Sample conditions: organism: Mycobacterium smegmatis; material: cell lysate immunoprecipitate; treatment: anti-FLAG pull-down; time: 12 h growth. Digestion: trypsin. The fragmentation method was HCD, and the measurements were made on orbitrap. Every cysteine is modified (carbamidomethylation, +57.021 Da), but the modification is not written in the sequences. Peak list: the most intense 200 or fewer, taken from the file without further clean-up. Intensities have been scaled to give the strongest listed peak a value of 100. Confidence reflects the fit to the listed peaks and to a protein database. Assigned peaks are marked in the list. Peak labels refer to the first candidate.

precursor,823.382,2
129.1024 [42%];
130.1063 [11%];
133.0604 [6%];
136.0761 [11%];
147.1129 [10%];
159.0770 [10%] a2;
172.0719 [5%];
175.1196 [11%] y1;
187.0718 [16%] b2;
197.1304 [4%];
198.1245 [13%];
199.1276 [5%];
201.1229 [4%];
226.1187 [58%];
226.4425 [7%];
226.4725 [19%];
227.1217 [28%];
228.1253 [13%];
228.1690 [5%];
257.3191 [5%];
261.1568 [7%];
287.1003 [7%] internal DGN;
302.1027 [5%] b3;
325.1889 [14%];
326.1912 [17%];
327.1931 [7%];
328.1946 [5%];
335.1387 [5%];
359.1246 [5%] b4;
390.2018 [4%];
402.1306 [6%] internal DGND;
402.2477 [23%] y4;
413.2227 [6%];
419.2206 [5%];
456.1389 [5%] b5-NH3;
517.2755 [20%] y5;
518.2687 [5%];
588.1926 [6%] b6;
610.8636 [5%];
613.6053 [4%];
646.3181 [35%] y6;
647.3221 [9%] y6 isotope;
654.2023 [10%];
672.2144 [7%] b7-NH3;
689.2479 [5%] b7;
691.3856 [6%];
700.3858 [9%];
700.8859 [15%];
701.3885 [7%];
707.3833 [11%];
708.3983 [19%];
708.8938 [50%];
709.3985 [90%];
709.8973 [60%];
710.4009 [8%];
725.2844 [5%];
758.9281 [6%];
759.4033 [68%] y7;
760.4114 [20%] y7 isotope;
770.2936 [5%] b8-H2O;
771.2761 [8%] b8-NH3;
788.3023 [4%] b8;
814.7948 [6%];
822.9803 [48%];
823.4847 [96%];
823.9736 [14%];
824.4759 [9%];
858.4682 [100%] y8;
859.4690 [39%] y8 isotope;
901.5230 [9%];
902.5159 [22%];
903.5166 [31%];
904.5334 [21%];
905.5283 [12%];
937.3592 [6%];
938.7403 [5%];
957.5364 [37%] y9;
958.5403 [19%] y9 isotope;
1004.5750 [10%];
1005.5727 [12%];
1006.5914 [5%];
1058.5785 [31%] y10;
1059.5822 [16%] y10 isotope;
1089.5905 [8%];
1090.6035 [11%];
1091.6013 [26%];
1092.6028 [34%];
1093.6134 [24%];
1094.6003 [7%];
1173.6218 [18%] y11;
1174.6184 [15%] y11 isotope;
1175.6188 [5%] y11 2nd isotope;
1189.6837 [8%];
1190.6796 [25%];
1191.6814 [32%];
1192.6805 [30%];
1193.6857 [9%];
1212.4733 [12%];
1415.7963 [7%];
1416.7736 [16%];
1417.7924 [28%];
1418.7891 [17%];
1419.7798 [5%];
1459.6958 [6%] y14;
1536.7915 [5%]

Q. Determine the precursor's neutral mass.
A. It comes to 1644.749 Da, via (m/z − 1.00728) × 2.

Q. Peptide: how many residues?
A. Peptide length = 16 residues.

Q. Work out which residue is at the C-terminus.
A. Arginine [R].

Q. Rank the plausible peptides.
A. DADGNDTVVLEDGGIR (confidence 90%)

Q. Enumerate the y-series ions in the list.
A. y1, y4, y5, y6, y7, y8, y9, y10, y11 and y14.

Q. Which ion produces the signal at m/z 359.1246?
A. m/z 359.1246 is due to b4, that is, the first 4 residues (DADG), charge 1+.

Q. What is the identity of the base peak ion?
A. m/z 858.4682 is labelled y8, which refers to the last 8 residues (VLEDGGIR), charge 1+.